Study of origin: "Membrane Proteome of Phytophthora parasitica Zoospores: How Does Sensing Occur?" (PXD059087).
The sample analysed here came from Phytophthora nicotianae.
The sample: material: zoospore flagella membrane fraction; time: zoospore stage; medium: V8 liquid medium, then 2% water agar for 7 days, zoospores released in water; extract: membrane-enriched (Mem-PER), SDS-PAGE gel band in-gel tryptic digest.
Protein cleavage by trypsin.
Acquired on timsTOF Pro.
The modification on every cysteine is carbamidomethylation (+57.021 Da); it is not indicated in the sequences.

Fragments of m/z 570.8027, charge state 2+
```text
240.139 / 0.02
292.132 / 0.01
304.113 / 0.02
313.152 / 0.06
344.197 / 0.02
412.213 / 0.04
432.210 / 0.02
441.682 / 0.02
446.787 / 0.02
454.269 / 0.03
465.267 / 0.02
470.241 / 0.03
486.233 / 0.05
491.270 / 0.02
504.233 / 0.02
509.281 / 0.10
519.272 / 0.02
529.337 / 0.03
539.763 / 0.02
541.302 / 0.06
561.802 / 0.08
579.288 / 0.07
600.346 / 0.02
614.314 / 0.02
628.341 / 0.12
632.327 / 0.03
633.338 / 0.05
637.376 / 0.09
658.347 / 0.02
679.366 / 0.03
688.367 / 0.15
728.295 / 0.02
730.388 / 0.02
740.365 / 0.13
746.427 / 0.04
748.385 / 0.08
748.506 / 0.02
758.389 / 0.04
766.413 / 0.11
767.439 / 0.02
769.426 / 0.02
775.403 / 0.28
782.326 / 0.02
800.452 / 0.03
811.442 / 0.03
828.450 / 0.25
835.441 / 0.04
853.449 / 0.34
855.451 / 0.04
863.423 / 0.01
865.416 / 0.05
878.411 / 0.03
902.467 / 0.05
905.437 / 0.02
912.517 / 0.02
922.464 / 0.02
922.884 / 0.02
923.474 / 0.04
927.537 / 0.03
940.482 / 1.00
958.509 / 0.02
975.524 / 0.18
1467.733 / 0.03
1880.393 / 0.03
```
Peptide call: SLSSEKPVFF
Certainty: 0.99
Modified residues: none
Calculated mass: 1139.5863 Da
Error: +4.0 ppm
Matched intensity: 57%
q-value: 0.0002
Measured neutral mass: 1139.591 Da
Cleavage: one end was not made by the enzyme
Order taken from the database: S1-L2, P7-V8
Fragment annotation: {"304.113": "internal-SSE", "313.152": "y2", "344.197": "internal-PVF", "432.210": "internal-SSEK", "454.269": "internal-EKPV", "491.270": "y4-H2O", "504.233": "b5", "509.281": "y4", "561.802": "precursor-H2O 2+", "614.314": "b6-H2O", "632.327": "b6", "637.376": "y5", "766.413": "y6", "800.452": "a8", "828.450": "b8", "835.441": "y7-H2O", "853.449": "y7", "922.464": "y8-H2O", "940.482": "y8", "975.524": "b9"}